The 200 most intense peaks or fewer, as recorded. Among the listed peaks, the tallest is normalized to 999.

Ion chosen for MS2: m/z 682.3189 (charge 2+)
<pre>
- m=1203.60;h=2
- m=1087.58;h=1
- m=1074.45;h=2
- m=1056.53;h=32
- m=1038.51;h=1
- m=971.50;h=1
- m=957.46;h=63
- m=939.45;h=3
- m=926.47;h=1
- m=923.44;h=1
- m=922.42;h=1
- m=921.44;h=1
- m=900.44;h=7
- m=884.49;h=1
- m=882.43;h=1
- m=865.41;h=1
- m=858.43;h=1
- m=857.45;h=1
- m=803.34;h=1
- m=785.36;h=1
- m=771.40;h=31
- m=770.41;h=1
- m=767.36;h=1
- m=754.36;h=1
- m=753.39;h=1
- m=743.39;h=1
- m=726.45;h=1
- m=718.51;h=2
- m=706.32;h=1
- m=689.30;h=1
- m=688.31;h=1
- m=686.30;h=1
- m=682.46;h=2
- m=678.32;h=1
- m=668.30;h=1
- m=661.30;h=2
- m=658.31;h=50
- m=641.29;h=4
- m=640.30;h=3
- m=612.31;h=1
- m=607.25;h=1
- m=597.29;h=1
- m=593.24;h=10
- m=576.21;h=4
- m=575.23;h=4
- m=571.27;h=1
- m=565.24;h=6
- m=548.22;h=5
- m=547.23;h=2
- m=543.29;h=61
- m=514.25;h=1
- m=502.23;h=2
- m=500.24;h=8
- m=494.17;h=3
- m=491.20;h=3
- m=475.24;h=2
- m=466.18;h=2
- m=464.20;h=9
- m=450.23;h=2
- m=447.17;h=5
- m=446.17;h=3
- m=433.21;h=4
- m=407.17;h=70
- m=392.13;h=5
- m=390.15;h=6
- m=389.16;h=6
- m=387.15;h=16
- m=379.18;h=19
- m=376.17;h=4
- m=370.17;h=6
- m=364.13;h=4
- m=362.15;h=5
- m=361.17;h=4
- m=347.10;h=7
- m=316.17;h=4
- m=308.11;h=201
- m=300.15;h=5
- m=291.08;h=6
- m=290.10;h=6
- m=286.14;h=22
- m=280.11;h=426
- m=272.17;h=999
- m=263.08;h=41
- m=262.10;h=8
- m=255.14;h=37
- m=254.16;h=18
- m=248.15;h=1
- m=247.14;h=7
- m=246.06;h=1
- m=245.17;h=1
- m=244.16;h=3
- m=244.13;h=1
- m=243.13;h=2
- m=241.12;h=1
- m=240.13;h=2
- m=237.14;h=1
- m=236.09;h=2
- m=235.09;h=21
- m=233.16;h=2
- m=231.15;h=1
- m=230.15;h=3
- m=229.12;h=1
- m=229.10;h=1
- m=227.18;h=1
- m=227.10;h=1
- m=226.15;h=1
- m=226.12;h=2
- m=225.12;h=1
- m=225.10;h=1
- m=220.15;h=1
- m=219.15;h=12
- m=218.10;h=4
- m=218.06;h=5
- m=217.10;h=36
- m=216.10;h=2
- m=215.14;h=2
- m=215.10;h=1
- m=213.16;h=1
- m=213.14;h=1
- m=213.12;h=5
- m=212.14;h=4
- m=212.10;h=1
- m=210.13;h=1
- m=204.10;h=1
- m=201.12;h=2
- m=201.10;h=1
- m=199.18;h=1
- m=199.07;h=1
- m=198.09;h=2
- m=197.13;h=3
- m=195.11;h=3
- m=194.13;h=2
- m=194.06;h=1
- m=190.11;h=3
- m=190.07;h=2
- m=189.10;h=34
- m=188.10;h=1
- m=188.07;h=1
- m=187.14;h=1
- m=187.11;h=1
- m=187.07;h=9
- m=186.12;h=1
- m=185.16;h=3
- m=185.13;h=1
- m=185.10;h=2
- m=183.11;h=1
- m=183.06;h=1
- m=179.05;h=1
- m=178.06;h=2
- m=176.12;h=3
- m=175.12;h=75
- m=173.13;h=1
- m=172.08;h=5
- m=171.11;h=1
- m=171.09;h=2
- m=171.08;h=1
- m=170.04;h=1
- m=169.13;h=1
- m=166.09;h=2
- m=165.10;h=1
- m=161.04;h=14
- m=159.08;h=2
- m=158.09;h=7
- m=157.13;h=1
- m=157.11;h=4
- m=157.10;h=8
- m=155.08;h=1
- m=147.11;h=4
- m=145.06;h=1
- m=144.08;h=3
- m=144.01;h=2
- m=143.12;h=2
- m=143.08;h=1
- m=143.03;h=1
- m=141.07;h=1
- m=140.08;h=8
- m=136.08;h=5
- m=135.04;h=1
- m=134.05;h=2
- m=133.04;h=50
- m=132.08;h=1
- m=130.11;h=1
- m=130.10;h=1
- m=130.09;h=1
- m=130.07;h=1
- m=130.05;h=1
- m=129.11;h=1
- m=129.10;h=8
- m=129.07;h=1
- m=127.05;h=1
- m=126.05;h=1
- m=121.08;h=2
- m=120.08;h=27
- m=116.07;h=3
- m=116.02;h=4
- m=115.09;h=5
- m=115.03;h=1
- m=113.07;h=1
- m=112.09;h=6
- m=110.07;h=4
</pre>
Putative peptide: C(cam)FVGEIN(deam)GVDPR
Confidence in the match: very high
Close rivals: none close
Modified residues: carbamidomethylation on C1 and deamidation on N7; Elemental formula: C58H90N16O20S; Explained intensity: 85%; Order not shown by the fragments: G8-D10
Assignments: y1 = 175.12; y2 = 272.17; y5 = 543.29; y6 = 658.31; y7 = 771.40; y8 = 900.44; y9 = 957.46; y10 = 1056.53; y11 = 1203.60; b2 = 308.11; b3 = 407.17; b4 = 464.20; b5 = 593.24; b6 = 706.32; y1-18 = 157.11; y1-17 = 158.09; y2-18 = 254.16; y2-17 = 255.14; y3-17 = 370.17; y6-18 = 640.30; y6-17 = 641.29; y7-18 = 753.39; y8-18 = 882.43; y9-18 = 939.45; y10-18 = 1038.51; b3-18 = 389.16; b5-18 = 575.23; b6-18 = 688.31; b7-18 = 803.34; b10-18 = 1074.45; a1 = 133.04; a2 = 280.11; a3 = 379.18; a5 = 565.24; internal-VG-28 = 129.10; internal-VG = 157.10; internal-GE-28 = 159.08; internal-GE = 187.07; internal-VD-28 = 187.11; internal-IN(deam)-28 = 201.12; internal-VD = 215.10; internal-EI-28 = 215.14; internal-FV-28 = 219.15; internal-EI-18 = 225.12; internal-IN(deam) = 229.12; internal-EI = 243.13; internal-FV = 247.14; internal-VGE = 286.14; internal-GEI = 300.15; internal-N(deam)GVD = 387.15; internal-FVGE = 433.21; imm R-17 = 112.09; imm F = 120.08; imm R = 129.11; imm F isotope = 121.08; a1 isotope = 134.05; y1 isotope = 176.12; internal-GE isotope = 188.07; internal-FV-28 isotope = 220.15; internal-FV isotope = 248.15

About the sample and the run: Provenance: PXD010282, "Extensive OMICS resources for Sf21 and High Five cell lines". The study's record names Spodoptera frugiperda and Trichoplusia ni. Digestion enzyme: trypsin. The peak lists were processed by MaxQuant, which moves fragments of known charge to their 1+ m/z.